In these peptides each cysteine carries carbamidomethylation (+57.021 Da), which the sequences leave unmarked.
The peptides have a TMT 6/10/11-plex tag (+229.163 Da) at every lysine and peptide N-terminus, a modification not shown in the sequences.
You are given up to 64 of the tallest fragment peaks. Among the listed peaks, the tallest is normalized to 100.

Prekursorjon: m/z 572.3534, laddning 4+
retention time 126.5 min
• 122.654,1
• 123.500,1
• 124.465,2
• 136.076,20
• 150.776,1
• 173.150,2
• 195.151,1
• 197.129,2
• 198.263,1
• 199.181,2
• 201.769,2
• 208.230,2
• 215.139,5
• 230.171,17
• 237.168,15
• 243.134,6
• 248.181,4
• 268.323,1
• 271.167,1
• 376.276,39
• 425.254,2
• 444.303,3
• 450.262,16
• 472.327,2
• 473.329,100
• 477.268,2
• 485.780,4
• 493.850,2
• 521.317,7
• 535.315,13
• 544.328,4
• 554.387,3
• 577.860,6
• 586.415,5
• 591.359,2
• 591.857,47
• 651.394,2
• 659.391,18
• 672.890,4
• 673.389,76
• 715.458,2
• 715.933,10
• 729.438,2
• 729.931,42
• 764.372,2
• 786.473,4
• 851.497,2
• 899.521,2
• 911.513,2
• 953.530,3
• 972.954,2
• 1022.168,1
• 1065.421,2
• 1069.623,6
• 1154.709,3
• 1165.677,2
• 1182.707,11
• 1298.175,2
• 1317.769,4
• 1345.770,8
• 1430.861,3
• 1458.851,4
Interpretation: GLVREDAVLYLLEIPK
Match confidence: 0.99
Mods: only the fixed ones
Formula: C101[13C]8H182N22[15N]2O28
Mass error: +3.5 ppm
Bonds covered: 10 of 15
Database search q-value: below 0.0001
Protein match: Tight junction protein 2 (Tjp2, Q9Z0U1)
Location: 545-560
Peak identities: 136.076 (imm Y), 215.139 (internal LE-CO), 230.171 (tag ion), 237.168 (y2 2+), 243.134 (internal LE), 376.276 (y1), 450.262 (b6 2+), 473.329 (y2), 477.268 (b7-NH3 2+), 485.780 (b7 2+), 535.315 (b8 2+), 586.415 (y3), 591.857 (b9 2+), 673.389 (b10 2+), 715.458 (y4), 729.931 (b11 2+), 786.473 (b12 2+), 899.521 (b6), 953.530 (b7-NH3), 1069.623 (b8), 1154.709 (a9), 1165.677 (b9-NH3), 1182.707 (b9), 1317.769 (a10), 1345.770 (b10), 1430.861 (a11), 1458.851 (b11)

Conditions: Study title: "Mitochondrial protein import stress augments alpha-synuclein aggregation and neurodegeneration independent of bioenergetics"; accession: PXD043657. The sample was sourced from Mus musculus. Mouse model of Parkinson disease expressing A53T alpha-synuclein was compared with the same model carrying a mild mitochondrial protein import clogger (Ant1 mutant). Detergent-insoluble fractions of spinal cord were analysed by TMT proteomics to find co-aggregating mitochondrial proteins. The digestion used trypsin. Analysis was carried out on Orbitrap Fusion Lumos.